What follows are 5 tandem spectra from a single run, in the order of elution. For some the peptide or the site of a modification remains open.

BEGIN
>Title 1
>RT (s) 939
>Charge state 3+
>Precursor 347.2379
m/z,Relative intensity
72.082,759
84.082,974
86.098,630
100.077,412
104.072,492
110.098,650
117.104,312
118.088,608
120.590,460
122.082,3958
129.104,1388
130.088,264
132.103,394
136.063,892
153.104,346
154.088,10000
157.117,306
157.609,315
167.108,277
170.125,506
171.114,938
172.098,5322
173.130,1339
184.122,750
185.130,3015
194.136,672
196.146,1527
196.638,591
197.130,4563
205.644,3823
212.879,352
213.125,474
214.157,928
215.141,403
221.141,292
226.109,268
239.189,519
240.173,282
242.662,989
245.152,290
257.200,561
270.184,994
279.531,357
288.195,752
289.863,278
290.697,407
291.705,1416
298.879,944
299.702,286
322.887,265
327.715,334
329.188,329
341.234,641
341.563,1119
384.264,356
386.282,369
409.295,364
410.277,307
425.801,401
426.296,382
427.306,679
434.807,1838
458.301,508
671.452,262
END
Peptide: RRLRGLGVL [0.30]; else RLVRGLRGL [0.10]
The evidence is split between these peptides.
Peak assignments for the first candidate:
| m/z | ion |
|---|---|
| 132.103 | y1+ |
| 288.195 | y3+ |
| 458.301 | y5+ |
| 426.296 | b3+ |
| 291.705 | b4++ |
| 270.184 | y3-H2O+ |
| 341.234 | prec-H2O+++ |
| 341.563 | prec-NH3+++ |
| 72.082 | V immonium |
| 86.098 | L/I immonium |

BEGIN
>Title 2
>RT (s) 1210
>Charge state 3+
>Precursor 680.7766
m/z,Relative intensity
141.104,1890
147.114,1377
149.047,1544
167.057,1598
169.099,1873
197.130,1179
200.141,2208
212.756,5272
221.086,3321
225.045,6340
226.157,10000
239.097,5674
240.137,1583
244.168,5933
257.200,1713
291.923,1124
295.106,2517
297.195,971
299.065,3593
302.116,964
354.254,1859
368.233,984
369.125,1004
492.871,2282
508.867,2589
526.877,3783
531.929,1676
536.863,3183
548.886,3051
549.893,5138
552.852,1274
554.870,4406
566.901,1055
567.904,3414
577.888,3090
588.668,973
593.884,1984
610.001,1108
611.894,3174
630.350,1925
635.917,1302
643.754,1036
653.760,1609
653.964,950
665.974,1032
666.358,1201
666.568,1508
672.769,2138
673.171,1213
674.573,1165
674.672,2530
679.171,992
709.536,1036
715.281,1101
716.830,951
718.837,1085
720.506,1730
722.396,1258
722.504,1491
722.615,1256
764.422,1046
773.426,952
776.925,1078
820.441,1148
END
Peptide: unknown

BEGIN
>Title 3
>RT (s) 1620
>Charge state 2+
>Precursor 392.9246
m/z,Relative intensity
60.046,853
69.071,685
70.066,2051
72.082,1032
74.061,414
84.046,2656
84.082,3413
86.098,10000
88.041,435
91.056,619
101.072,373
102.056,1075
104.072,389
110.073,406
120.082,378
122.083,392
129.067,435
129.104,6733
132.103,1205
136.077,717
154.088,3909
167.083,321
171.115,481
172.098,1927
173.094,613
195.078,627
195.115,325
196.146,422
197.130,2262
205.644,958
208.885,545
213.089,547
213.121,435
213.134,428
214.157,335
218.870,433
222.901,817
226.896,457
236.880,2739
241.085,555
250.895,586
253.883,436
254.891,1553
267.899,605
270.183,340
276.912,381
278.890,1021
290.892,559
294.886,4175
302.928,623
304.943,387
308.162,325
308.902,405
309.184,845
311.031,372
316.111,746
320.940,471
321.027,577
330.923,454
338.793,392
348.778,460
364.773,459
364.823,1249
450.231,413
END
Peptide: no peptide assigned

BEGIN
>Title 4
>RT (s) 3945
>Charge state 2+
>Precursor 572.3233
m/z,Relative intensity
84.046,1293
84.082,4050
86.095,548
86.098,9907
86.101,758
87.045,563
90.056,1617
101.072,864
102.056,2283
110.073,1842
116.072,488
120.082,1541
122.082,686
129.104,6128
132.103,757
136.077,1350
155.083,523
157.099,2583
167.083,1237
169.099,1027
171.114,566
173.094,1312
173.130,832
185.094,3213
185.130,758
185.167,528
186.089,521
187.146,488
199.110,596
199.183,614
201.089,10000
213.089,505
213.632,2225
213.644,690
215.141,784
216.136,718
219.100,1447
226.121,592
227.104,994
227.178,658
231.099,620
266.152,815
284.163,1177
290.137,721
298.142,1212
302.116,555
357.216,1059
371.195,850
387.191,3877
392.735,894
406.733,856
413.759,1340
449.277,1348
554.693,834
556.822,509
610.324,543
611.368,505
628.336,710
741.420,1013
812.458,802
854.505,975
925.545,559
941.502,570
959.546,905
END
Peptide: PSVSKEILAEA [0.98]
Protein match: Immunoglobulin G-binding protein A (spa, P38507)
Location: 307-317
Peak assignments:
| m/z | ion |
|---|---|
| 90.056 | y1+ |
| 219.100 | y2+ |
| 290.137 | y3+ |
| 959.546 | y9+ |
| 185.094 | b2+ |
| 284.163 | b3+ |
| 371.195 | b4+ |
| 628.336 | b6+ |
| 741.420 | b7+ |
| 854.505 | b8+ |
| 925.545 | b9+ |
| 201.089 | y2-H2O+ |
| 167.083 | b2-H2O+ |
| 266.152 | b3-H2O+ |
| 610.324 | b6-H2O+ |
| 157.099 | a2+ |
| 185.130 | int. LA |
| 199.183 | int. IL-CO |
| 216.136 | int. SK |
| 227.178 | int. IL |
| 84.046 | E-H2O immonium |
| 84.082 | K-NH3 immonium |
| 86.098 | L/I immonium |
| 102.056 | E immonium |

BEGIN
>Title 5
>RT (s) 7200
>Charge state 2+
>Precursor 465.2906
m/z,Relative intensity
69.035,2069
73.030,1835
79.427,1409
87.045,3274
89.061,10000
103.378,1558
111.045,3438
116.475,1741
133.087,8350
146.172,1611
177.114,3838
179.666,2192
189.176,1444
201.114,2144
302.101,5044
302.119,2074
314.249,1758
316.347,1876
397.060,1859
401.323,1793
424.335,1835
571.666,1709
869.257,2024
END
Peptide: unknown

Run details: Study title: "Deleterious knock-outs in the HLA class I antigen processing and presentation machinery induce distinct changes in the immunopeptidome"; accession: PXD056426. This one is from Homo sapiens. Sample details: strain: HAP1; material: cultured cells; extract: HLA class I immunopeptides (W6/32 immunoprecipitation). Which protease was used? None; the peptides were measured undigested. Tandem mass spectra were obtained on Q Exactive HF by means of HCD fragmentation.